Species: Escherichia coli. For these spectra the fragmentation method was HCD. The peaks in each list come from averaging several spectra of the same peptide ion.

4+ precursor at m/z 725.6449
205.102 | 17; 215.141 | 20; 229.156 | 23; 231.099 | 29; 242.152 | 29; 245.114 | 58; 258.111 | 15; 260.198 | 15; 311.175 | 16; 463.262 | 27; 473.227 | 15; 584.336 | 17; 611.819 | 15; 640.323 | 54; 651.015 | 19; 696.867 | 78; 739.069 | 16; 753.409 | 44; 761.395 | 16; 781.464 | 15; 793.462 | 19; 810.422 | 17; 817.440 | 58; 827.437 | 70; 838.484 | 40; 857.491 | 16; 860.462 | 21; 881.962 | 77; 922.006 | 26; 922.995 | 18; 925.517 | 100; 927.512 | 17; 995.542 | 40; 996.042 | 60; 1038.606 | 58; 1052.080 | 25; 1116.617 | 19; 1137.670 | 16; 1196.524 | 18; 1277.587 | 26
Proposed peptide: VVWHNR[Carbamyl]PFEAIIQEVISGGHDLVLK
Estimated probability: 0.99
Theoretical neutral mass: 2898.5504 Da | Matched intensity: 49% | Taxon: Escherichia coli | Residues the ladder does not order: V1-A10, H20-V23, L24-K25
Peak labels:
205.102 | 17 = ?; 215.141 | 20 = ?; 229.156 | 23 = ?; 231.099 | 29 = ?; 242.152 | 29 = y6+++; 245.114 | 58 = ?; 258.111 | 15 = internal QE; 260.198 | 15 = y2; 311.175 | 16 = ?; 463.262 | 27 = y9++; 473.227 | 15 = ?; 584.336 | 17 = ?; 611.819 | 15 = ?; 640.323 | 54 = b10++; 651.015 | 19 = ?; 696.867 | 78 = b11++; 739.069 | 16 = ?; 753.409 | 44 = b12++; 761.395 | 16 = ?; 781.464 | 15 = y7; 793.462 | 19 = ?; 810.422 | 17 = ?; 817.440 | 58 = b13++; 827.437 | 70 = ?; 838.484 | 40 = y8; 857.491 | 16 = ?; 860.462 | 21 = ?; 881.962 | 77 = b14++; 922.006 | 26 = ?; 922.995 | 18 = ?; 925.517 | 100 = y9; 927.512 | 17 = ?; 995.542 | 40 = ?; 996.042 | 60 = ?; 1038.606 | 58 = y10; 1052.080 | 25 = ?; 1116.617 | 19 = ?; 1137.670 | 16 = y11; 1196.524 | 18 = ?; 1277.587 | 26 = ?